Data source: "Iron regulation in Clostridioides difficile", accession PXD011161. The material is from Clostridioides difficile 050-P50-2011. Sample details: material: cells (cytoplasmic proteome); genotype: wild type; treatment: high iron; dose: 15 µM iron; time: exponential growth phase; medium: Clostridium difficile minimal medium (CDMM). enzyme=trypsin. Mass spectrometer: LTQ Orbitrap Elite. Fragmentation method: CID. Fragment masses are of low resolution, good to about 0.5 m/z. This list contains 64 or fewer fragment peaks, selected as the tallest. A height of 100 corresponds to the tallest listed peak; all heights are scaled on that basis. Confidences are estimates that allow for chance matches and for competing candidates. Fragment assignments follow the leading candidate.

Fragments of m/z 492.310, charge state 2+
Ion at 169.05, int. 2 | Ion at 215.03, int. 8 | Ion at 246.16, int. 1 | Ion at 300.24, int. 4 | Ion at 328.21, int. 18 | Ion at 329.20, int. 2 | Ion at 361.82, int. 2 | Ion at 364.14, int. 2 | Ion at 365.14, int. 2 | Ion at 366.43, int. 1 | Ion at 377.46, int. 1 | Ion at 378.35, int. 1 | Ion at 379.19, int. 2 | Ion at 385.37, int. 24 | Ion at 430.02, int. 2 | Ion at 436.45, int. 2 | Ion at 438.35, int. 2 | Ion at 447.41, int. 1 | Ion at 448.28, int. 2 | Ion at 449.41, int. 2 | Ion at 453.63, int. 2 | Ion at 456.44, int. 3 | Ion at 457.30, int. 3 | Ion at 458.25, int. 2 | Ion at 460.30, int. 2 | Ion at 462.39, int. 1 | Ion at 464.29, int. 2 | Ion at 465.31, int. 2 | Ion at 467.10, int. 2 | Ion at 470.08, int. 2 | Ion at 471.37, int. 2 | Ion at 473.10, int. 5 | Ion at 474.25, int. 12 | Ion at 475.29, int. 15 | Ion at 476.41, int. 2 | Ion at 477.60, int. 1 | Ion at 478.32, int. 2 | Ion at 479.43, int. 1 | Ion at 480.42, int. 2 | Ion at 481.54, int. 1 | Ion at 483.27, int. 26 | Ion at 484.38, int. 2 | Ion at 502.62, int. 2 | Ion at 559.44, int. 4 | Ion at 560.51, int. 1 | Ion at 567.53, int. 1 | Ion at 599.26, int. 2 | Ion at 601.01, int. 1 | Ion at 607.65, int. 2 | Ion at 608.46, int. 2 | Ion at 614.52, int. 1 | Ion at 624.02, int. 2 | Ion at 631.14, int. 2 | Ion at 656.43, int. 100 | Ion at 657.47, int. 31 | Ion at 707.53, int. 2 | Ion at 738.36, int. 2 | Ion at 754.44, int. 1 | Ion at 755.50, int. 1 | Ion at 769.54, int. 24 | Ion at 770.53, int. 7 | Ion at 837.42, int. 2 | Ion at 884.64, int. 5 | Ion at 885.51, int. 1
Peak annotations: 559.44 [y5+], 656.43 [y6+], 769.54 [y7+], 385.37 [y7++], 884.64 [y8+], 215.03 [b2+], 328.21 [b3+], 300.24 [a3+], 483.27 [precursor-H2O++], 560.51 [y5+ 13C], 657.47 [y6+ 13C], 770.53 [y7+ 13C], 885.51 [y8+ 13C]
Likeliest peptide: VDIPSLIVK (99%)
Modified residues: none
Formula: C46H82N10O13
Calculated monoisotopic mass: 982.6063 Da
Precursor neutral mass: 982.605 Da